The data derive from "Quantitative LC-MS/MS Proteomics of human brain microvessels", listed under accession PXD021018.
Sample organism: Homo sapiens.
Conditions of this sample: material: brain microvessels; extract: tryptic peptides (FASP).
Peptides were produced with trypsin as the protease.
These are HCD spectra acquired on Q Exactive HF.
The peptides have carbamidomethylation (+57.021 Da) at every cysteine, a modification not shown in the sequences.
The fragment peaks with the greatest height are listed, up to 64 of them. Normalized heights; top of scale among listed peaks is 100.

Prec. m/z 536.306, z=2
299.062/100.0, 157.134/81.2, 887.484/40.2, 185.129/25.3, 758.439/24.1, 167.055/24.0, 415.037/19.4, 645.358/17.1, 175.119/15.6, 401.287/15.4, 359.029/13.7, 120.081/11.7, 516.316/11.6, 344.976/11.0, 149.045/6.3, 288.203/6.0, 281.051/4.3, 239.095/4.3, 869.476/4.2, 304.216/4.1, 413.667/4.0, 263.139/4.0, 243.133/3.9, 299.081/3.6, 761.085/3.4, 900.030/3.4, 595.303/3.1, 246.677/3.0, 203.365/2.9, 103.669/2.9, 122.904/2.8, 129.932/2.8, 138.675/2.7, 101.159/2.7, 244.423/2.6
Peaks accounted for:
175.119,y1+
288.203,y2+
401.287,y3+
516.316,y4+
645.358,y5+
758.439,y6+
887.484,y7+
185.129,b2+
869.476,y7-H2O+
157.134,a2+
243.133,int IE
Peptide candidates:
1. AIELEDLLR - 99%
Mods: none | Elemental formula: C47H82N12O16 | Bond coverage: 7 of 8 | Protein's organism: Homo sapiens | Cleavage: one end was not made by the enzyme | Order taken from the database: A1-I2